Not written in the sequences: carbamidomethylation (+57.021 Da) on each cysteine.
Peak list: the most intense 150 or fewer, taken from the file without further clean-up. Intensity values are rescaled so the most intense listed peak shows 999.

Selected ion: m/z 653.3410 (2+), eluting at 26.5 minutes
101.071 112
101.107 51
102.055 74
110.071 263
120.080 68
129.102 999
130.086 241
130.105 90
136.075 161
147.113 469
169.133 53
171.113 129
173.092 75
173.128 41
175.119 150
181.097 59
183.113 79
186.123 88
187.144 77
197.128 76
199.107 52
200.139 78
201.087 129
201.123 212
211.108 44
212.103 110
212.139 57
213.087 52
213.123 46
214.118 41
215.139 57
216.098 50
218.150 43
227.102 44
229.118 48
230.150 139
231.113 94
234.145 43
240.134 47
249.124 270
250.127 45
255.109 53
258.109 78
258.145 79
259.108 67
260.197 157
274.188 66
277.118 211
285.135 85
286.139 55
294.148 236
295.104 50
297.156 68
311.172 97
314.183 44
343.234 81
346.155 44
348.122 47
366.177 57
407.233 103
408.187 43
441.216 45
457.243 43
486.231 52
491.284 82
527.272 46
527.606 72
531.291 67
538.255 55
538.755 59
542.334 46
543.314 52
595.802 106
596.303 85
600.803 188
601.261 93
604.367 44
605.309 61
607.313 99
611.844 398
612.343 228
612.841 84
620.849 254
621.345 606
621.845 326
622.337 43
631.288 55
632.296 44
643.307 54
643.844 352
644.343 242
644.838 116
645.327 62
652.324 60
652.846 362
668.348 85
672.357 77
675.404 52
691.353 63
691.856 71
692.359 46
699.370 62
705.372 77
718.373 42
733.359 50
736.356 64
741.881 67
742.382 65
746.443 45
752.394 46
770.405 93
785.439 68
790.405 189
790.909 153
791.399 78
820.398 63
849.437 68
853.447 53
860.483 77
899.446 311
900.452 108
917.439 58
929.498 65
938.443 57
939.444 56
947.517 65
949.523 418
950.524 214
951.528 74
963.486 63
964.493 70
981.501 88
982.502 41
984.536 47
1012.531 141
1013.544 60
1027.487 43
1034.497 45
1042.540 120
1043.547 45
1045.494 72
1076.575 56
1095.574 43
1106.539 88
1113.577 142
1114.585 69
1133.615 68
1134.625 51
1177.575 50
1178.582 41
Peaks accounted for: 147.113 y1 +K; 294.148 y2 +M(ox); 407.233 y3 +I; 607.313 y5 +AE; 736.356 y6 +E; 849.437 y7 +L; 1106.539 y9 +NE(me); 1177.575 y10 +A; 200.139 b2 +KA; 314.183 b3 +N; 457.243 b4 +E(me); 699.370 b6 +LE; 770.405 b7 +A; 899.446 b8 +E; 1012.531 b9 +I; 129.102 y1-H2O; 130.086 y1-NH3; 230.150 y2-CH4SO; 277.118 y2-NH3; 343.234 y3-CH4SO; 543.314 y5-CH4SO; 672.357 y6-CH4SO; 785.439 y7-CH4SO; 1042.540 y9-CH4SO; 1113.577 y10-CH4SO; 183.113 b2-NH3; 297.156 b3-NH3; 752.394 b7-H2O; 1095.574 b10-CH4SO; 101.107 a1; 984.536 a9; 621.345 precursor-CH4SO++; 102.055 Imm-E; 130.105 y1-H2O iso1; 621.845 precursor-CH4SO++ iso1; 900.452 b8 iso1; 1013.544 b9 iso1; 1043.547 y9-CH4SO iso1; 1114.585 y10-CH4SO iso1; 1178.582 y10 iso1
ID: KANE(me)LEAEIM(ox)K
Assignment confidence: 85%
Also possible: none
Modifications: methylation on E4 and oxidation on M10; Molecular formula: C55H96N14O20S; Calculated monoisotopic mass: 1304.6646 Da; Error: +2.2 ppm; Explained intensity: 36%; Backbone bonds with an ion: 10 of 10; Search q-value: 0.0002; Stretches of unproven order: none

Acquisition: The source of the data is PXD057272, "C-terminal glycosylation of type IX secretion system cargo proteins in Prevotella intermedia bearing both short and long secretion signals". Species: Prevotella intermedia ATCC 25611 = DSM 20706. Recorded for this sample: strain: ATCC 25611; medium: brain-heart infusion and tryptic soy broth with hemin, vitamin K and cysteine; time: 24 h growth. Enzyme: trypsin. Spectra from Orbitrap Fusion Lumos.